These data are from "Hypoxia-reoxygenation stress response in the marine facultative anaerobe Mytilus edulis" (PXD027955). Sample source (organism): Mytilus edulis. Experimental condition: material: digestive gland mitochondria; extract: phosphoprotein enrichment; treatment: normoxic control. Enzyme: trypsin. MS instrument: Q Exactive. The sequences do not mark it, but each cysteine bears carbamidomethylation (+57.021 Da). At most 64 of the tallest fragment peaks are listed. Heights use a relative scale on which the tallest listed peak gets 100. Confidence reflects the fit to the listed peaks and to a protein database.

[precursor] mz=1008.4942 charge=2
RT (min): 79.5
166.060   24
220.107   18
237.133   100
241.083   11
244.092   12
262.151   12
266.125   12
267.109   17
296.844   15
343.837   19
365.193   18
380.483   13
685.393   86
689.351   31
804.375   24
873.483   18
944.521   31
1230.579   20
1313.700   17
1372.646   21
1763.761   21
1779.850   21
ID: VHQDEFNTTAALHELYK
Probability: 90%
PTMs: none | Calculated mass: 2014.9749 Da | Precursor mass error: -0.5 ppm | Matched intensity: 39% | Bond coverage: 5 of 16 | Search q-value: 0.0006 | Protein match: PLXNA (MEDL_1020, A0A8S3PQ76) | Taxon: Mytilus edulis | Order taken from the database: V1-H2, D4-T9, A11-L12, H13-K17
Fragment assignments:
y5	689.351
y7	873.483
y8	944.521
y15	1779.850
b2	237.133
b3	365.193